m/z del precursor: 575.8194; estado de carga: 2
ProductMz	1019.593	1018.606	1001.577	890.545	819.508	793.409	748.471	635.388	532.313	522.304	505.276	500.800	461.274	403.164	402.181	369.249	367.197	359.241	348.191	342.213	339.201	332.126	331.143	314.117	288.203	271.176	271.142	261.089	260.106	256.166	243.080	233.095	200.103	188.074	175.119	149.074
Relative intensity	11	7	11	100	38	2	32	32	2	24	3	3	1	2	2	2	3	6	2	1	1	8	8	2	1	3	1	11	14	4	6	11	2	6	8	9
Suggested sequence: MQ[Deamidated]AALLYALR
Confidence in the match: 75%
Could also be: MQAALLYALR with an M+1 precursor (25%)
Taxon: Homo sapiens
Neutral mass: 1149.624 Da
Fragment matches under the best match:
- 175.119: y(1)
- 233.095: a(2)
- 243.080: b(2)-H2O
- 256.166: internal-AAL
- 261.089: b(2)
- 271.176: y(2)-NH3
- 288.203: y(2)
- 314.117: b(3)-H2O
- 332.126: b(3)
- 342.213: y(3)-NH3
- 348.191: internal-LYA
- 359.241: y(3)
- 369.249: internal-AALL
- 403.164: b(4)
- 461.274: internal-ALLY
- 505.276: y(4)-NH3
- 522.304: y(4)
- 635.388: y(5)
- 748.471: y(6)
- 819.508: y(7)
- 890.545: y(8)
- 1019.593: y(9)

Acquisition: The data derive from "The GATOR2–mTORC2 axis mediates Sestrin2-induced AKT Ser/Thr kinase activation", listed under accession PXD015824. The sample was sourced from Homo sapiens. Conditions of this sample: strain: HepG2; material: cell lysate; extract: anti-Flag pull-down; time: 24 h after adenovirus. Cleaved with trypsin. Mass spectrometer Orbitrap Fusion, fragmentation HCD.